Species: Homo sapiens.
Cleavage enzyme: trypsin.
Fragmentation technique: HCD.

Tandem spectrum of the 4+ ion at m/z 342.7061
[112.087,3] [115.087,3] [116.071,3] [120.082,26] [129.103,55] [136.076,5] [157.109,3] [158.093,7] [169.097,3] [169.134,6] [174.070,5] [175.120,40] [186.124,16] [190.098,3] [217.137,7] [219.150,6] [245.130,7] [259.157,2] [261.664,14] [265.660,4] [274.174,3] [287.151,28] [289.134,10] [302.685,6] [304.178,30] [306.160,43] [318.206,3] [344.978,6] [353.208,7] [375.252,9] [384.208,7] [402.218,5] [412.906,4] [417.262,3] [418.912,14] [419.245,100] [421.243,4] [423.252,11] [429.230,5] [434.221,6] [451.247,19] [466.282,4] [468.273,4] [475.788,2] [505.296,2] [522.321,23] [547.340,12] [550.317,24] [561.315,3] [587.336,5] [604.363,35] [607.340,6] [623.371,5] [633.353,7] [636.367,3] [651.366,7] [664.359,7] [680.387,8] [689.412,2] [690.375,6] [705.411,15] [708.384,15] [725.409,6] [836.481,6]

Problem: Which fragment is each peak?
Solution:
- 112.087: Imm-R-NH3
- 120.082: Imm-F
- 157.109: y1-H2O
- 158.093: y1-NH3
- 175.120: y1
- 186.124: GK internal
- 217.137: LM-CO internal
- 245.130: LM internal
- 265.660: y4-NH3 2+
- 274.174: y4 2+
- 289.134: y2-NH3
- 302.685: y5 2+
- 304.178: FR internal
- 306.160: y2
- 353.208: y6 2+
- 402.218: y3-NH3
- 417.262: b3
- 418.912: y10 3+
- 419.245: y3
- 451.247: FRF internal
- 466.282: b8-H2O 2+
- 547.340: y4
- 550.317: FRFV internal
- 587.336: y5-NH3
- 604.363: y5
- 705.411: y6

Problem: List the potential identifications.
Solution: IFRFVTGKLMR
ID confidence: 99%

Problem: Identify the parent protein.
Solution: Peptidylprolyl isomerase domain and WD repeat-containing protein 1 (PPWD1, Q96BP3), residues 306 to 316.

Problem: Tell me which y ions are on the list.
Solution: y1, y2, y3, y4, y5, y6 and y10.

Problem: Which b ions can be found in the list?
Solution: b3.

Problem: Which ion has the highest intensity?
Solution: At m/z 419.245 the ion is y3, which denotes the last 3 residues (LMR), charge 1+.